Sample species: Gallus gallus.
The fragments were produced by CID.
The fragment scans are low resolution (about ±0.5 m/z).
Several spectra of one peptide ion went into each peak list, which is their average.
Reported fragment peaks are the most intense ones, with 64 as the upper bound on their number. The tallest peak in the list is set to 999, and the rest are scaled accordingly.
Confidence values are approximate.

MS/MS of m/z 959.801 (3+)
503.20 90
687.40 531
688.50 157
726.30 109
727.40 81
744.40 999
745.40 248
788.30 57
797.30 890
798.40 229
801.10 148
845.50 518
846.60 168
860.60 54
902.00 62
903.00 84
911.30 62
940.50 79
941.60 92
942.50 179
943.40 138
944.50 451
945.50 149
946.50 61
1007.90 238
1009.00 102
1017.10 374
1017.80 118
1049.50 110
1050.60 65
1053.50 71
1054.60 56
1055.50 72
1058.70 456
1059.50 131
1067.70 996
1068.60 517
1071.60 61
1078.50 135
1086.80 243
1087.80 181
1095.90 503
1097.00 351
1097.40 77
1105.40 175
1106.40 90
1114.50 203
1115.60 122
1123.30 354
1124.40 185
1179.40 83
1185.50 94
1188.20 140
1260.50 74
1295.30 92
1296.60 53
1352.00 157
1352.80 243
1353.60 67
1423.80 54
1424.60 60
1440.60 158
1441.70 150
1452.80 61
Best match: VVFC[+57.0215]SHGC[+57.0215]EAIVDSGTSLITGPSSQIR, 90%
Modified residues: carbamidomethylation on C4 and carbamidomethylation on C8
Formula: C121H197N35O42S2
Matched intensity: 44%
Cleavages seen: 8 of 26
Peaks accounted for: 503.20 (y4), 687.40 (y6), 688.50 (y6 13C), 744.40 (y7), 745.40 (y7 13C), 845.50 (y8), 846.60 (y8 13C), 860.60 (b16²⁺), 940.50 (y9-H2O), 941.60 (y9-NH3), 1017.10 (b19²⁺), 1053.50 (y10-H2O), 1058.70 (b20-H2O²⁺), 1067.70 (b20²⁺), 1071.60 (y10), 1095.90 (b21²⁺), 1188.20 (b23²⁺), 1260.50 (b11), 1352.00 (b26²⁺)